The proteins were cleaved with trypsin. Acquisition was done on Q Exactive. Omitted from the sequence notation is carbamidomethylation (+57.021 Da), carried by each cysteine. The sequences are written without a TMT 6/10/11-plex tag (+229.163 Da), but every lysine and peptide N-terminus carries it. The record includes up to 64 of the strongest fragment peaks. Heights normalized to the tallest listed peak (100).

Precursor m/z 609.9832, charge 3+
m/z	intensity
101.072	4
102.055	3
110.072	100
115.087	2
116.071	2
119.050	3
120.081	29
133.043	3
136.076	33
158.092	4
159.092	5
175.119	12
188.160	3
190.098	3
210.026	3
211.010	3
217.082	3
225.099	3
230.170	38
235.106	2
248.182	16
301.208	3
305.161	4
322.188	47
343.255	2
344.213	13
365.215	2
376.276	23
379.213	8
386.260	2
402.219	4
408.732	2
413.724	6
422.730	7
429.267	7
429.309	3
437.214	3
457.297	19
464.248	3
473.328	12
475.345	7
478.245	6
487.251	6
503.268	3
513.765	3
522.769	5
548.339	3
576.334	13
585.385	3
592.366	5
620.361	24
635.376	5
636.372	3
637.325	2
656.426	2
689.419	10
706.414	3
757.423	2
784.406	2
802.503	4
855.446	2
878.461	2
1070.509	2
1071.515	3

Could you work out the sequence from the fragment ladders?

The precursor m/z of 609.9832 at charge 3+ translates to a neutral mass of 1826.928 Da.

Start at 19.018 (water plus a proton) and follow the y series from the C-terminus:
y1 175.119: +156.101 = R
y2 322.188: +147.069 = F
y3 437.214: +115.026 = perhaps D
y5 637.325: +200.111 = tentatively L/I + S, or T + V, order unknown
y6 784.406: +147.081 = F
y 1071.515: +287.109 = tentatively T + W, order unknown
Last y ion to MH+: 756.42 = a stretch that the mass alone does not identify

Start at 1.007 (a proton) and follow the b series from the N-terminus:
b1 344.213: +343.206 = N with the terminal +229.16
b2 457.297: +113.084 = L/I
b3 620.361: +163.064 = Y
b4 757.423: +137.062 = H

These singly charged ions give only part of the sequence: NLYH[287.109]F[200.111][115.026]FR. Mass does not tell L from I, so L stands for either.

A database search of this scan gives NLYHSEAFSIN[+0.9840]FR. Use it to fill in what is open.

The gap of 287.109 is SEA, calculated 287.112.
The gap of 200.111 is SI, calculated 200.116.
The gap of 115.026 is N[+0.9840], calculated 115.027.
Calculated mass 1826.915 Da; observed 1826.928 Da.

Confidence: 0.99
Explained peaks: 175.119 [y1]; 322.188 [y2]; 437.214 [y3]; 637.325 [y5]; 784.406 [y6]; 1071.515 [y9]; 344.213 [b1]; 457.297 [b2]; 620.361 [b3]; 757.423 [b4]; 379.213 [b4++]; 422.730 [b5++]; 487.251 [b6++]; 522.769 [b7++]; 158.092 [y1-NH3]; 305.161 [y2-NH3]; 413.724 [b5-H2O++]; 478.245 [b6-H2O++]; 513.765 [b7-H2O++]; 592.366 [a3]; 217.082 [int. SE]; 225.099 [int. HS]; 235.106 [int. FS]; 102.055 [imm(E)]; 110.072 [imm(H)]; 120.081 [imm(F)]; 136.076 [imm(Y)]; 230.170 [intact tag]